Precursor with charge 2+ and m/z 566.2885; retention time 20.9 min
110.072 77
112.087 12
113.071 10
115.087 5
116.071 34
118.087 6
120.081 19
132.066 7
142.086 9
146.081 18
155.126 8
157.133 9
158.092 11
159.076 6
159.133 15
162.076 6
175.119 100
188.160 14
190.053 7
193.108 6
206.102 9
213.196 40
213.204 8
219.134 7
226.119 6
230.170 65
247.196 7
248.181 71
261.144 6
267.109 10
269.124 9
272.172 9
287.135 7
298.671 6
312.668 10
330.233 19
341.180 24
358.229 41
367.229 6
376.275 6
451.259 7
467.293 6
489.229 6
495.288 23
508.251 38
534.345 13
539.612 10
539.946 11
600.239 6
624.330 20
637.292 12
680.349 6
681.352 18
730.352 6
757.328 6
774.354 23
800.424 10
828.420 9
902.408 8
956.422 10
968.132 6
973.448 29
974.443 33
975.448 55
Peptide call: [+229.1629]-QHEGFER
Match probability: 0.99
Mods: a TMT 6/10/11-plex tag on the N-terminus
Explained intensity: 49%
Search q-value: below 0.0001
Source protein: Spectrin alpha, erythrocytic 1 (SPTA1, F6ZK25)
Species: Equus caballus
Neutral mass: 1130.562 Da
Stretches of unproven order: none
Assigned peaks: y1 175.119; y4 508.251; y5 637.292; y6 774.354; b1 358.229; b2 495.288; b3 624.330; b4 681.352; b4^2 341.180; b5 828.420; y1-NH3 158.092; y2-NH3 287.135; y6-NH3 757.328; a1 330.233; a2 467.293; a5 800.424; int HE 267.109; Imm-H 110.072; Imm-R-NH3 112.087; Imm-F 120.081; tag ion 230.170

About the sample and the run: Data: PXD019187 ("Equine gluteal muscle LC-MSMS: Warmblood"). The sample originates from Equus caballus. The study asks which molecular changes drive myofibrillar myopathy (MFM) in Warmblood horses. Gluteus medius biopsies from 5 MFM and 4 control Warmblood horses were profiled by TMT10 quantitative proteomics alongside a separate mRNA-seq dataset. Sample conditions: strain: Warmblood; material: gluteus medius muscle; mixed groups: myofibrillar myopathy and control horses in one TMT10 set; extract: RIPA buffer protein extract, tryptic peptides. Digestion: trypsin. The instrument used was Q Exactive HF.